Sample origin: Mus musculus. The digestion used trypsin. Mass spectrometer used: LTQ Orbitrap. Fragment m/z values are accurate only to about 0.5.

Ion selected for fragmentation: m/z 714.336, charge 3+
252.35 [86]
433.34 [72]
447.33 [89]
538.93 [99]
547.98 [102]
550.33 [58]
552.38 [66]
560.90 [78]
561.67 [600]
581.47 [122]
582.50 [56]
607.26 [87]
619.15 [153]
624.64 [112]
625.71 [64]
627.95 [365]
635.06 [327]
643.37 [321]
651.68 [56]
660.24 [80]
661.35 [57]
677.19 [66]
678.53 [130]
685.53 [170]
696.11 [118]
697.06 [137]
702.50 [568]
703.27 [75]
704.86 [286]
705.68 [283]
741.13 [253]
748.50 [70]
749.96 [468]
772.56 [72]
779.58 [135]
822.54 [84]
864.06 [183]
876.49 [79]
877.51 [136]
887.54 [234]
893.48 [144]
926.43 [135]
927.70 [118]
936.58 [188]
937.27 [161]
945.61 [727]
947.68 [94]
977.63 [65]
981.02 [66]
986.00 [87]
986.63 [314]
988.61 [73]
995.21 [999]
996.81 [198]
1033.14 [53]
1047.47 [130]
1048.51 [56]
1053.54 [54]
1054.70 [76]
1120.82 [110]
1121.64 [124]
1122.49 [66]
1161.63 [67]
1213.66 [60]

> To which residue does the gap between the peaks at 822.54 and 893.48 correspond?
Gap of 70.94 observed, consistent with residue mass 71.04 for alanine (A).

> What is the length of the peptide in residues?
Residue count: 18.

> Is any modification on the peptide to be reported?
Yes, it is modified: carbamidomethylation on C5, carbamidomethylation on C11 and a heavy SILAC label on K18.

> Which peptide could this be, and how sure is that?
1) QAHLC(+57.02)VLASNC(+57.02)DEPMYVK(+6.02) | confident, 99%

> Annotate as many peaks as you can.
y2 = 252.35 | b4-NH3 = 433.34 | b8++ = 447.33 | b10-H2O++ = 538.93 | b10++ = 547.98 | y9++ = 581.47 | y10++ = 624.64 | b11++ = 627.95 | y5 = 643.37 | y11++ = 660.24 | b12++ = 685.53 | b13++ = 749.96 | y6 = 772.56 | b7 = 822.54 | b15++ = 864.06 | b8-NH3 = 876.49 | y7 = 887.54 | b8 = 893.48 | b16-H2O++ = 936.58 | b16++ = 945.61 | b17-H2O++ = 986.00 | b17++ = 995.21 | y8 = 1047.47 | y8 M+1 = 1048.51 | y9 = 1161.63

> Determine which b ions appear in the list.
b7, b8, b10, b11, b12, b13, b15, b16 and b17.